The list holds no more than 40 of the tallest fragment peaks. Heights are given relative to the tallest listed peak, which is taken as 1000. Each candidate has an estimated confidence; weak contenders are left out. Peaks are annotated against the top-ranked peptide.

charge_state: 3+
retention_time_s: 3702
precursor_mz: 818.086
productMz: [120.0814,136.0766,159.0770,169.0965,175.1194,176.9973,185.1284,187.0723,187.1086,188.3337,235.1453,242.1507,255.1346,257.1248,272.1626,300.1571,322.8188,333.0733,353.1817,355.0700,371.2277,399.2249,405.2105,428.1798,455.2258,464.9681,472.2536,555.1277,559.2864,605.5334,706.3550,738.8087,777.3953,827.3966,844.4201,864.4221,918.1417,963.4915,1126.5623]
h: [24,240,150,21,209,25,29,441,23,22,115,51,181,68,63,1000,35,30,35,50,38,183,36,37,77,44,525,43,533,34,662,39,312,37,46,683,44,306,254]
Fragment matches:
y1 175.1194
y4 472.2536
y5 559.2864
y6 706.3550
y7 777.3953
y8 864.4221
y9 963.4915
y10 1126.5623
b2 187.0723
b3 300.1571
b4 399.2249
b9 844.4201
y4-NH3 455.2258
a2 159.0770
a3 272.1626
a4 371.2277
internal PA 169.0965
internal AL 185.1284
internal VS 187.1086
internal LQ 242.1507
internal QQ 257.1248
imm(F) 120.0814
imm(Y) 136.0766
Match: DALVSTDAALQQLYVSAFSPAER
Estimated confidence: 99%
Calculated monoisotopic mass: 2451.2282 Da
Share of listed intensity explained: 88%
Protein match: Archaemetzincin-1 (AMZ1, Q400G9)
Position in protein: 19-41
Organism: Homo sapiens
Precursor neutral mass: 2451.236 Da
Order taken from the database: D1-A2, S5-A9, L10-L13, P20-E22

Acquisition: The sample was prepared from Homo sapiens. Enzyme used for proteolysis: trypsin. Ions fragmented via HCD.